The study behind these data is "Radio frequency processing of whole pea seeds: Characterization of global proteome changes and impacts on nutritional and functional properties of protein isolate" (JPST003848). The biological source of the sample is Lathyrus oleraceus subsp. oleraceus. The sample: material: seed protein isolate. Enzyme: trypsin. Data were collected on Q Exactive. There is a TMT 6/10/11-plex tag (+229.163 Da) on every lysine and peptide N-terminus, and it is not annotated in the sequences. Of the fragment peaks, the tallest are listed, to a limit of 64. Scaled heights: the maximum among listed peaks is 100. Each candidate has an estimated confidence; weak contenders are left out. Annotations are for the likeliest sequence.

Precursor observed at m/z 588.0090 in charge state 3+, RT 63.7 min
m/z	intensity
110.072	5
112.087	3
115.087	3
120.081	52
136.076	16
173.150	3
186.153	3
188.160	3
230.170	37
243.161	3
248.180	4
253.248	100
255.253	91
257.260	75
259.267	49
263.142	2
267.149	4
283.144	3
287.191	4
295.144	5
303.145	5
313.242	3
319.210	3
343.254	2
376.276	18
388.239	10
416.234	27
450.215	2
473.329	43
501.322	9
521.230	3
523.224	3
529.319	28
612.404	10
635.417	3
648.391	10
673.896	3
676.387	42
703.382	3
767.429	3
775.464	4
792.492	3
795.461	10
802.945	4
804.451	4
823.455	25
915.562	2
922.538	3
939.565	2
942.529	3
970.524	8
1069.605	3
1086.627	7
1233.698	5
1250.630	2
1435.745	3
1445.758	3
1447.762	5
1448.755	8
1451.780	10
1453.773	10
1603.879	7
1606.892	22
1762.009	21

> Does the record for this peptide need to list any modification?
No, nothing to report.

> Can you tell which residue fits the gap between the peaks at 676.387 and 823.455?
The gap equals 147.068 and corresponds to phenylalanine (F), which has a residue mass of 147.068.

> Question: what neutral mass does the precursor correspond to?
Evaluating 3 × (m/z − 1.00728) gives 1761.005 Da.

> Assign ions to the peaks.
- immonium R-NH3, 112.087
- immonium F, 120.081
- immonium Y, 136.076
- whole tag, 230.170
- b1, 287.191
- y1, 376.276
- a2, 388.239
- b2, 416.234
- y2, 473.329
- a3, 501.322
- b3, 529.319
- y3-NH3, 612.404
- a4, 648.391
- y8 2+, 673.896
- b4, 676.387
- y4-NH3, 775.464
- y4, 792.492
- a5, 795.461
- b5, 823.455
- y5-NH3, 922.538
- y5, 939.565
- a6, 942.529
- b6, 970.524
- y6-NH3, 1069.605
- y6, 1086.627
- y7, 1233.698
- p, 1762.009

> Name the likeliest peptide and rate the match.
- GEIFFFYRPK (confident, 99%)

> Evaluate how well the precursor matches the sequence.
Compared with the calculated m/z (588.0079), the error amounts to +1.8 ppm.

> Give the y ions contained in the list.
y1, y2, y4, y5, y6, y7 and y8.

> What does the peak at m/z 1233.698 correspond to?
mz=1233.698; ion=y7; description=the last 7 residues (FFFYRPK), charge 1+

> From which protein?
Uncharacterized protein (KIW84_058437, A0A9D4X7D9, Pisum sativum), residues 21 to 30.